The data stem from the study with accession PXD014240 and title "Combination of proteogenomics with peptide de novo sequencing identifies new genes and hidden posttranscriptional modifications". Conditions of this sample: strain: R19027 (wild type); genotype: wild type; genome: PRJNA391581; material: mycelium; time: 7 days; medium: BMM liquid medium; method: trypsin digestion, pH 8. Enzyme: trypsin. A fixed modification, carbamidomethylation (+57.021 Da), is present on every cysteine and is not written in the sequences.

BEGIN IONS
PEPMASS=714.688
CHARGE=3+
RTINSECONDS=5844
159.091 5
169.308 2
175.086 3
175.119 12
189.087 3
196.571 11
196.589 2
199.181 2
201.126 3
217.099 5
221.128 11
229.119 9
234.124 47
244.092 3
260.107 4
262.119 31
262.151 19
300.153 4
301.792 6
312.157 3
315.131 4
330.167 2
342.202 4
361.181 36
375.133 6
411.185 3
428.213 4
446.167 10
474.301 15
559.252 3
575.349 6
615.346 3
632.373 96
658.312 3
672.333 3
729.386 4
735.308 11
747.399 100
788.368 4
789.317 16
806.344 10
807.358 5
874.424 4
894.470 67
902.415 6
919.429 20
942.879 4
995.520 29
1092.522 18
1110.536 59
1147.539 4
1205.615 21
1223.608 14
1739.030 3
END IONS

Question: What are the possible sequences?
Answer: NFVMQDALLDTFDGTLVSR
Est. probability: 99%
Could also be: none close

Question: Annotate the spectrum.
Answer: 747.399 = y7+, 632.373 = y6+, 894.470 = y8+, 1110.536 = y10+, 234.124 = a2+, 361.181 = b3+, 262.119 = b2+, 995.520 = y9+, 1205.615 = y11-H2O+, 919.429 = b8+, 262.151 = y2+, 1092.522 = y10-H2O+, 789.317 = b7-NH3+, 474.301 = y4+, 1223.608 = y11+, 175.119 = y1+, 735.308 = b6+, 806.344 = b7+, 446.167 = internal-MQDA, 229.119 = internal-LD, 902.415 = b8-NH3+, 375.133 = internal-MQD, 575.349 = y5+, 729.386 = y7-H2O+, 300.153 = internal-DAL, 1147.539 = b10+, 260.107 = internal-MQ, 315.131 = internal-QDA, 342.202 = internal-LLD, 428.213 = internal-QDAL, 615.346 = y6-NH3+, 244.092 = internal-QD, 330.167 = internal-LDT

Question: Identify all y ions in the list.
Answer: y1, y2, y4, y5, y6, y7, y8, y9, y10 and y11.

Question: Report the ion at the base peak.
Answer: At m/z 747.399 the ion is y7+, which denotes the last 7 residues (DGTLVSR), charge 1+.

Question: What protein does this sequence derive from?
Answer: Outer spore wall protein RRT8 (SMACR_05432, A0A8S8ZLX4), residues 116 to 134.